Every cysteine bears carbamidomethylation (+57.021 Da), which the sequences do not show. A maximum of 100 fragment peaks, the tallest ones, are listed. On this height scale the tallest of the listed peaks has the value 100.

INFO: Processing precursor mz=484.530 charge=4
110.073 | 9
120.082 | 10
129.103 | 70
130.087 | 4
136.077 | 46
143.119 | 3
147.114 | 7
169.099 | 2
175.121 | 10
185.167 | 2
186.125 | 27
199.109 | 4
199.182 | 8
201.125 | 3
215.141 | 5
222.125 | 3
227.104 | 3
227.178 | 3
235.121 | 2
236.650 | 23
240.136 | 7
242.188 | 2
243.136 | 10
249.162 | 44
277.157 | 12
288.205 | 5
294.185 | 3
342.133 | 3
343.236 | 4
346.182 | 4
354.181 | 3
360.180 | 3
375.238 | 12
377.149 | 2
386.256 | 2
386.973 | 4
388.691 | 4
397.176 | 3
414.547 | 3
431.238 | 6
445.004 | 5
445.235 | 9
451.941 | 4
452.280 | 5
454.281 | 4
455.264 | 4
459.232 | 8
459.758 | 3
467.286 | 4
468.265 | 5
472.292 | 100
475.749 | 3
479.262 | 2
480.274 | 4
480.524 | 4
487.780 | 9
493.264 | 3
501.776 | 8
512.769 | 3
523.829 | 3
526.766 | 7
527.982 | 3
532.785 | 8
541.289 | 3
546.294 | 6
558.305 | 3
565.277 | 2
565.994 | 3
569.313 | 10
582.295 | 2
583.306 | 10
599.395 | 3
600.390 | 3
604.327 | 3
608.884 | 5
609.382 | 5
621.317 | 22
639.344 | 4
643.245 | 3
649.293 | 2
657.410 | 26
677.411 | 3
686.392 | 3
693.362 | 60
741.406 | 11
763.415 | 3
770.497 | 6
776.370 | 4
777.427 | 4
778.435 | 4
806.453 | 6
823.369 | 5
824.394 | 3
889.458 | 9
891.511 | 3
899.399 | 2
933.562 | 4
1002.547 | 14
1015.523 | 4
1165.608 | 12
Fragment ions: y1 +R 175.121, y2 +L 288.205, y3 +S 375.238, y4 +P 472.292, y4 2+ 236.650, y5 +K 600.390, y6 +G 657.410, y7 +I 770.497, y8 +Y 933.562, y8 2+ 467.286, y9 2+ +I 523.829, y11 2+ +GI 608.884, y12 2+ +H 677.411, y12 3+ 451.941, y14 3+ +VE 527.982, y15 3+ +N 565.994, b2 +[-17.0265]-QK 240.136, b3 +N 354.181, b5 +VE 582.295, b6 2+ +H 360.180, b7 +G 776.370, b7 2+ 388.691, b8 +I 889.458, b8 2+ 445.235, b9 +I 1002.547, b9 2+ 501.776, b10 +Y 1165.608, b10 2+ 583.306, y4-H2O 454.281, y4-NH3 455.264, b2-H2O 222.125, b9-NH3 2+ 493.264, p-NH3 4+ 480.274, int GK 186.125, int II-CO 199.182, int SL 201.125, int II 227.178, int IY-CO 249.162, int IY 277.157, imm(H) 110.073, imm(Y) 136.077, y12 3+ iso1 452.280, p-NH3 4+ iso1 480.524, y11 2+ iso1 609.382
Call: [-17.0265]-QKNVEHGIIYIGKPSLR [firm, 99%]
PTMs: cyclisation to pyroglutamate on the N-terminus | Chemical formula: C88H143N25O24 | Calculated mass: 1934.0738 Da | Explained intensity: 56% | Protein: Calcium uptake protein 2, mitochondrial (MICU2, Q8IYU8) | Neutral mass: 1934.091 Da | Residues the ladder does not order: Q1-K2, V4-E5

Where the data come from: organism=Homo sapiens. Fragmentation method: HCD.